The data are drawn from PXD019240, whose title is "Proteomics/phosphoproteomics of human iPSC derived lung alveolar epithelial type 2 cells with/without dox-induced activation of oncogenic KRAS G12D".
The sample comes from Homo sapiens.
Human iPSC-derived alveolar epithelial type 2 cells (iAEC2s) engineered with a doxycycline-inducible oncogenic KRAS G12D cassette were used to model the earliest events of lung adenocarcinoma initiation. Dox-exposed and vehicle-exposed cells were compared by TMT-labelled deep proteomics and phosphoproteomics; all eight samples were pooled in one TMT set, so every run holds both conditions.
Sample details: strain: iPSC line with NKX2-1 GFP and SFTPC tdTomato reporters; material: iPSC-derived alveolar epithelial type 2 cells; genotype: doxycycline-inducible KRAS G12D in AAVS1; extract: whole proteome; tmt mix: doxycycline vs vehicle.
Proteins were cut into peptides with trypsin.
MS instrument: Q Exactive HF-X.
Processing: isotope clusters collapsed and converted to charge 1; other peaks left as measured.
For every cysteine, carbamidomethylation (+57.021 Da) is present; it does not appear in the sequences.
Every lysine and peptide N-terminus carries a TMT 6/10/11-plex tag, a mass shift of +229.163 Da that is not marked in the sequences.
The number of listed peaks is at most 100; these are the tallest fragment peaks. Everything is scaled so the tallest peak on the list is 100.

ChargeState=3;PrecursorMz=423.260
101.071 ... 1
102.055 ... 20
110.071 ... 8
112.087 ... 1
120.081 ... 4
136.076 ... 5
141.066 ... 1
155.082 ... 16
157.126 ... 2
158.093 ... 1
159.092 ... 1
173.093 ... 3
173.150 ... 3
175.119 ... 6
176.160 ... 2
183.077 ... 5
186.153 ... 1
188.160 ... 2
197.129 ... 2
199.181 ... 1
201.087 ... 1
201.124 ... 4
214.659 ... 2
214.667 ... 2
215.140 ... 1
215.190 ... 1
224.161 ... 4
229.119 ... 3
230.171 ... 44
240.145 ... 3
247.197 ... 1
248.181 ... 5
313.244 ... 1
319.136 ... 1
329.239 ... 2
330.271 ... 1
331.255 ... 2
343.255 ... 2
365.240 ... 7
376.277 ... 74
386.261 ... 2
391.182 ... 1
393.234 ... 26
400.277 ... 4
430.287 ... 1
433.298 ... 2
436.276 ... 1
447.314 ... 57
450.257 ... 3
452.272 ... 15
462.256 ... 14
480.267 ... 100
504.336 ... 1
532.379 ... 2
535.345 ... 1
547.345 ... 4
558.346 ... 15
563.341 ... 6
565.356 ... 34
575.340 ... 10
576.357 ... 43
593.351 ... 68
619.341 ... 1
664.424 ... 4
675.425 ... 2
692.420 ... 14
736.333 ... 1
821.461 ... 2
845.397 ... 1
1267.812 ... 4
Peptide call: YSLVEAK
Probability correct: 99%
Runners-up: -
Mods: only the fixed ones; Elemental formula: C53[13C]8H100N10[15N]2O16; Share of listed intensity explained: 84%; Bond coverage: 6 of 6; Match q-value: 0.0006; Source protein: Desmoplakin (DSP, P15924); Position in protein: 2029-2035; Taxon: Homo sapiens; Neutral mass: 1266.758 Da; Order not shown by the fragments: none
Interpreted peaks: y1 (376.28), y2 (447.31), y2^2 (224.16), y3 (576.36), y4 (675.43), b1 (393.23), b2 (480.27), b3 (593.35), b4 (692.42), b5 (821.46), y2-17 (430.29), y3-18 (558.35), b2-18 (462.26), b3-18 (575.34), a1 (365.24), a2 (452.27), a3 (565.36), a4 (664.42), int(EA-28) (173.09), int(EA-18) (183.08), int(EA) (201.09), int(SL) (201.12), int(VE) (229.12), immonium E (102.06), immonium Y (136.08), whole tag (230.17)